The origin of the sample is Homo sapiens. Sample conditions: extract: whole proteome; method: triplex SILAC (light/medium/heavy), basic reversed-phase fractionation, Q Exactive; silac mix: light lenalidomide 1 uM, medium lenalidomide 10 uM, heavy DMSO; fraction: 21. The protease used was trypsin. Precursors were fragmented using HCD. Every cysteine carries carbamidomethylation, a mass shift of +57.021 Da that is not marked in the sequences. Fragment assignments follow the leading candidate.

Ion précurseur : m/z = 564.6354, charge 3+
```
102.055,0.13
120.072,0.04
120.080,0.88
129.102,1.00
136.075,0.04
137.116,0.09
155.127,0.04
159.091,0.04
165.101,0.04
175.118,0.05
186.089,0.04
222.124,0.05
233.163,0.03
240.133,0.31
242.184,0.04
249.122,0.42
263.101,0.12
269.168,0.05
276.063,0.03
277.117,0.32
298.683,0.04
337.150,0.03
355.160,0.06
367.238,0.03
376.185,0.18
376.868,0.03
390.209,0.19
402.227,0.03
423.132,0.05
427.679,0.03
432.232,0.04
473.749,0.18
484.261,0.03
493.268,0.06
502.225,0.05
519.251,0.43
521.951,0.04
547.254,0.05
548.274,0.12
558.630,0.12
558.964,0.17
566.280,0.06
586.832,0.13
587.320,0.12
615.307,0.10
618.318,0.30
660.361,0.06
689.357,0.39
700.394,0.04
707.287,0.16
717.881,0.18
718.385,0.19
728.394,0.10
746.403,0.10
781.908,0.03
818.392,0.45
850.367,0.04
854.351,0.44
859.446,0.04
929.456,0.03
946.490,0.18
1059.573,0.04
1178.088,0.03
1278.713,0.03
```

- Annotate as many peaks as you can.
  175.118 (y1 +R) | 390.209 (y3 +SQ) | 519.251 (y4 +E) | 618.318 (y5 +V) | 689.357 (y6 +A) | 818.392 (y7 +E) | 946.490 (y8 +K) | 473.749 (y8^2+) | 1059.573 (y9 +L) | 586.832 (y10^2+ +L) | 660.361 (y11^2+ +F) | 717.881 (y12^2+ +D) | 746.403 (b6) | 587.320 (b10^2+) | 929.456 (y8-NH3) | 240.133 (b2-H2O) | 355.160 (b3-H2O) | 502.225 (b4-H2O) | 615.307 (b5-H2O) | 728.394 (b6-H2O) | 493.268 (b8-H2O^2+) | 102.055 (a1) | 558.630 (p-H2O^3+) | 558.964 (p-NH3^3+) | 242.184 (internal-LK) | 263.101 (internal-DF) | 376.185 (internal-DFL) | 120.080 (immonium F) | 718.385 (y12^2+ isotope)

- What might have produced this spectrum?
  EKDFLLKEAVESQR
P(correct): 99%
Next best: nothing close

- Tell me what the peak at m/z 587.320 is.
  m/z 587.320 = b10^2+; the first 10 residues (EKDFLLKEAV), charge 2+.

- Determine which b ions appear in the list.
  b6 and b10.

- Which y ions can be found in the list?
  y1, y3, y4, y5, y6, y7, y8, y9, y10, y11 and y12.

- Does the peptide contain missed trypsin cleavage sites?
  After K2 and K7; 2 in total.